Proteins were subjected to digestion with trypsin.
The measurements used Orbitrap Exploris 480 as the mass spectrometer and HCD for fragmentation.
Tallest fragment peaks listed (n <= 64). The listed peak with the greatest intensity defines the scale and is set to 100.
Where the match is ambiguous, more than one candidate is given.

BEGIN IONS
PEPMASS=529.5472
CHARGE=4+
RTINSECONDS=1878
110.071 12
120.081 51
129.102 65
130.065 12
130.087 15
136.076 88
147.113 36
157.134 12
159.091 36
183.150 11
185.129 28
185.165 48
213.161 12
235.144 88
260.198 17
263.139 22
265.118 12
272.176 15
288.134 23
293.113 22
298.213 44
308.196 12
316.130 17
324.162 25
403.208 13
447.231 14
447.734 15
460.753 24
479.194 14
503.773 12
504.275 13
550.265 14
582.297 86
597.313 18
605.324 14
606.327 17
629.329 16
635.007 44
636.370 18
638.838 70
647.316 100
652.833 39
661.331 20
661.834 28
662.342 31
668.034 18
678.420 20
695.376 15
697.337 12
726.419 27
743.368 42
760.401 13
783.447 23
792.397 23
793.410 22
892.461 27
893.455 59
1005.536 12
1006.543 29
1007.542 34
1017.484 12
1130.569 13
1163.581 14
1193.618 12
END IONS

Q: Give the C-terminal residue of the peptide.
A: K = lysine.

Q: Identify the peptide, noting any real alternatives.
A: LVKEQQLLGGEHFTAGFLK
ID confidence: 99%
Next best: n/a

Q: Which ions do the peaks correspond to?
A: 110.071 H immonium, 120.081 F immonium, 129.102 y1-H2O, 130.087 y1-NH3, 147.113 y1, 185.165 a2, 213.161 b2, 260.198 y2, 460.753 y8²⁺, 582.297 y11²⁺, 635.007 y17³⁺, 636.370 y6, 638.838 y12²⁺, 668.034 y18³⁺, 695.376 y13²⁺, 726.419 b6, 783.447 y7, 1163.581 y11

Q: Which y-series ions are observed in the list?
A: y1, y2, y6, y7, y8, y11, y12, y13, y17 and y18.

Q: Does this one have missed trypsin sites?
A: 1 found, after K3.

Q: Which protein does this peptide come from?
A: Peptidase M15B and M15C DD-carboxypeptidase VanY/endolysin (Celly_0615, F0RAQ7, Cellulophaga lytica), residues 215 to 233.